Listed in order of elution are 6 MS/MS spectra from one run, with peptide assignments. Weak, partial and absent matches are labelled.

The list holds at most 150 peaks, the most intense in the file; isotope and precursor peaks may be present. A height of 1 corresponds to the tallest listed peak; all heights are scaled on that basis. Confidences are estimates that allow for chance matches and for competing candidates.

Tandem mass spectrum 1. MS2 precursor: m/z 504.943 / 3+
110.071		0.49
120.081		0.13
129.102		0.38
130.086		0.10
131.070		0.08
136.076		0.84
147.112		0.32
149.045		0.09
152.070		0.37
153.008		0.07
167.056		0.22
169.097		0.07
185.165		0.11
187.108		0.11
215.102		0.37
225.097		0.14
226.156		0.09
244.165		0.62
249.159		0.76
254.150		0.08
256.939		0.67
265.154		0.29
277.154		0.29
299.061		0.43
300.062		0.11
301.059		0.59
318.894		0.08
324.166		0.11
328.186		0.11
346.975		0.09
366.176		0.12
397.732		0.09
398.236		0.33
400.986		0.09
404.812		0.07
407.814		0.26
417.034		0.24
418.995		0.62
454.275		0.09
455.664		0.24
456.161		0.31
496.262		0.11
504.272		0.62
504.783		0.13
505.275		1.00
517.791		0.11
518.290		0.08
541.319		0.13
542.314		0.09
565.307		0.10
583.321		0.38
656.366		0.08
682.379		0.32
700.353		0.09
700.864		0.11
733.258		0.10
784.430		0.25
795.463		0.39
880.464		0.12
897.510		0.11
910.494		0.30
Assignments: no ion series assigned
Rank 1: unknown

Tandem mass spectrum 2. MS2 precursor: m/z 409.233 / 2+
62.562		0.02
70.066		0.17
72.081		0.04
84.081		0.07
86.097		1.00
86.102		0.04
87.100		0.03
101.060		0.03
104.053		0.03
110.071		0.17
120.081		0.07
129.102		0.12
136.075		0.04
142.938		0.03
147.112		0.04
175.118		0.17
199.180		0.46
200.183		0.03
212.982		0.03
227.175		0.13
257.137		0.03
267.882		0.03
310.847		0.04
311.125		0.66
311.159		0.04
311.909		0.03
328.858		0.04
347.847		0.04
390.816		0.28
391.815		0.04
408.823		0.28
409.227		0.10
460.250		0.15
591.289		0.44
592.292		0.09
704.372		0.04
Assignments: 86.10 [immonium L/I] | 199.18 [a2+] | 591.29 [y5+] | 175.12 [y1+] | 460.25 [y4+] | 227.18 [b2+] | 592.29 [y5+ iso1] | 704.37 [y6+] | 87.10 [immonium L/I iso1] | 104.05 [immonium M] | 200.18 [a2+ iso1]
Rank 1: IIMGLDR (confidence 80%) / something else (confidence 20%)

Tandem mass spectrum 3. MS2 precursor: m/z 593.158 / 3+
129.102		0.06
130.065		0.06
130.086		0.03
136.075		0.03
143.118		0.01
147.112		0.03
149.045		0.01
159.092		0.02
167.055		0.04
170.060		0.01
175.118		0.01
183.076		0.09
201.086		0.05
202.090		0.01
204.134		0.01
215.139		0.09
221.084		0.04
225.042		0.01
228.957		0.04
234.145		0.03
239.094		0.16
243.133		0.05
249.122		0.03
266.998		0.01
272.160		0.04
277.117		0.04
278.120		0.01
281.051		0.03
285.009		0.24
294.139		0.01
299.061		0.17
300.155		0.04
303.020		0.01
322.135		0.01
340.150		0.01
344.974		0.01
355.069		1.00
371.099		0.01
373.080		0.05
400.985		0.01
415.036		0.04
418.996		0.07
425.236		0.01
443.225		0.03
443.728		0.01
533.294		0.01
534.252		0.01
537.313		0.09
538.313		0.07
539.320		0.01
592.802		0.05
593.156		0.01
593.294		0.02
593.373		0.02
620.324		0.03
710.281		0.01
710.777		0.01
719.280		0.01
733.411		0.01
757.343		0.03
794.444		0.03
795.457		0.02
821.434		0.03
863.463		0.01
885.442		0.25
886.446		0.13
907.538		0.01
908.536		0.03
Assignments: no ion series assigned
Rank 1: no reliable match

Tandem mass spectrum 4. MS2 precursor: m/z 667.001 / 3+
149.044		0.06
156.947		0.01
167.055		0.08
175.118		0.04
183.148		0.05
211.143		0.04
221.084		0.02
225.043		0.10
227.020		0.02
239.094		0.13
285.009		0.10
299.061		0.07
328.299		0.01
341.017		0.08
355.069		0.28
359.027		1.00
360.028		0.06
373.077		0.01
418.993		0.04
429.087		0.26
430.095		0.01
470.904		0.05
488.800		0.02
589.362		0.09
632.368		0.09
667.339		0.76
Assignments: no ion series assigned
Rank 1: no peptide assigned

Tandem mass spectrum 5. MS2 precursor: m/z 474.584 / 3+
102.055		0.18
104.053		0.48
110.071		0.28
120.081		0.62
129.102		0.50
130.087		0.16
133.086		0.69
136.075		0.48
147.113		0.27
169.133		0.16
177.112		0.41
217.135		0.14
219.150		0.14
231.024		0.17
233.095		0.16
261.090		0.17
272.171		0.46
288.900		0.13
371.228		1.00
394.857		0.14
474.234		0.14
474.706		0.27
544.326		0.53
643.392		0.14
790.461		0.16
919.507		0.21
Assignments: no ion series assigned
Rank 1: none found

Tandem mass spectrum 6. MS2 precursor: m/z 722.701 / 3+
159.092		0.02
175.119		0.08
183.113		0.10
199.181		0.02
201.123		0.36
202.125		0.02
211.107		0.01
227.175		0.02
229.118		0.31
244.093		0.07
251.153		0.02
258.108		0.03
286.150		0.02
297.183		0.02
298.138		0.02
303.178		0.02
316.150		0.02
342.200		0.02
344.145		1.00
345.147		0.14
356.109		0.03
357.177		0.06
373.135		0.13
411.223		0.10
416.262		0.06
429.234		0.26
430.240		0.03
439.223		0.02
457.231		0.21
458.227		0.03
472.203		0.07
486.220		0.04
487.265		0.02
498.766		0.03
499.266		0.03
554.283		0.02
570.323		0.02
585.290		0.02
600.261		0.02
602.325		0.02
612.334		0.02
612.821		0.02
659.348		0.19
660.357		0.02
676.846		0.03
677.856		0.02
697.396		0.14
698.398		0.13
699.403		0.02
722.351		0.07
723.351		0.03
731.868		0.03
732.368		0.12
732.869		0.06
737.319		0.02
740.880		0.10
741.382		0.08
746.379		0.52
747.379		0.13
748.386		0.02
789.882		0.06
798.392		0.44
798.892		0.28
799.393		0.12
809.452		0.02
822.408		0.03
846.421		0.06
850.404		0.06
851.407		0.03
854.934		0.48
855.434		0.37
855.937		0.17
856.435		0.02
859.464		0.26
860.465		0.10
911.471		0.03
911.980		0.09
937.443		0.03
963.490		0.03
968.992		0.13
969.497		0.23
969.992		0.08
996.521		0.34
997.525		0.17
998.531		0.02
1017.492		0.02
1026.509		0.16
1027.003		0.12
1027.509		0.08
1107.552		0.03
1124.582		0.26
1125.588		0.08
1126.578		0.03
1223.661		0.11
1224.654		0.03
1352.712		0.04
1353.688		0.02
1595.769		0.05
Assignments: no ion series assigned
Rank 1: unidentified

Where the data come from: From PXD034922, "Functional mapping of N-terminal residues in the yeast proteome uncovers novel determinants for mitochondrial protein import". The sample is from Saccharomyces cerevisiae. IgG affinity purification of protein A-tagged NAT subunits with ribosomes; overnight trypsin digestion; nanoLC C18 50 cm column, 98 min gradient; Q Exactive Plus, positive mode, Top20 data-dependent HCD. Sample details: strain: BY4741; material: cells; genotype: NAT3-protein A tagged; treatment: bait Nat3p (NatB); extract: IgG affinity purification of translating ribosomes (sel-TRAP). The peptides result from digestion with trypsin. The experiment used HCD for fragmentation.